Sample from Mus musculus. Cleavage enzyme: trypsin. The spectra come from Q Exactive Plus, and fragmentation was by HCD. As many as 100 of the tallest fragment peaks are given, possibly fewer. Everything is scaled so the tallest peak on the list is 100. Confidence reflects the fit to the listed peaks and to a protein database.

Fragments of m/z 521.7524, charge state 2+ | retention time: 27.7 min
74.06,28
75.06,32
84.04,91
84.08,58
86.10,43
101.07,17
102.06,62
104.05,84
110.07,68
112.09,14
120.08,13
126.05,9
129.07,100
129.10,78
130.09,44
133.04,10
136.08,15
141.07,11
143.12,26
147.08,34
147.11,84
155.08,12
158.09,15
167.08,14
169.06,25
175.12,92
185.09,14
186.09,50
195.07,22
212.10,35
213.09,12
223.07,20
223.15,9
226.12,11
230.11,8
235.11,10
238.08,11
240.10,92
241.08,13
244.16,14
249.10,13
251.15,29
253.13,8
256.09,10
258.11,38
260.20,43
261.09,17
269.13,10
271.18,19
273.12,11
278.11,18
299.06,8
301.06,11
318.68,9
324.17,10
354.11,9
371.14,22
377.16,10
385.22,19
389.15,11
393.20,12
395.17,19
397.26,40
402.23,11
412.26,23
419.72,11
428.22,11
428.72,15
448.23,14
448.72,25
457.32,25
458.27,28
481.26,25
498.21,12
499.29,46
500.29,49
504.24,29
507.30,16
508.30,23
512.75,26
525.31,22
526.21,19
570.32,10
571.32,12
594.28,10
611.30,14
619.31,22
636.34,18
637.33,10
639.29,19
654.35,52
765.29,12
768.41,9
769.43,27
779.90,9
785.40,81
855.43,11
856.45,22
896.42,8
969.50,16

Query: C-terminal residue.
Lysine, i.e. K.

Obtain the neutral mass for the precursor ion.
Applying (m/z − 1.00728) × 2 yields 1041.490 Da.

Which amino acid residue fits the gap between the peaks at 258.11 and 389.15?
The step is 131.04; methionine (M) has residue mass 131.04 and matches it.

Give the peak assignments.
147.11: y1 +K; 260.20: y2 +L; 397.26: y3 +H; 525.31: y4 +Q; 654.35: y5 +E; 785.40: y6 +M; 393.20: y6^2; 258.11: b2 +EQ; 389.15: b3 +M; 129.10: y1-18; 130.09: y1-17; 507.30: y4-18; 636.34: y5-18; 637.33: y5-17; 318.68: y5-18^2; 448.23: y7-18^2; 448.72: y7-17^2; 240.10: b2-18; 241.08: b2-17; 371.14: b3-18; 765.29: b6-18; 102.06: a1; 230.11: a2; 512.75: parent-18^2; 377.16: internal EQH-18; 395.17: internal EQH; 526.21: internal MEQH; 84.04: E-18 immonium; 84.08: K-17 immonium; 86.10: L/I immonium; 101.07: Q immonium; 104.05: M immonium; 110.07: H immonium

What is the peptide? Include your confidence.
EQMEQHLK, near certain
Another precursor seems to contribute: GQSPTAPGPTK [z=2] - 186.09: b2; 273.12: b3; 402.23: y4; 499.29: y5; 570.32: y6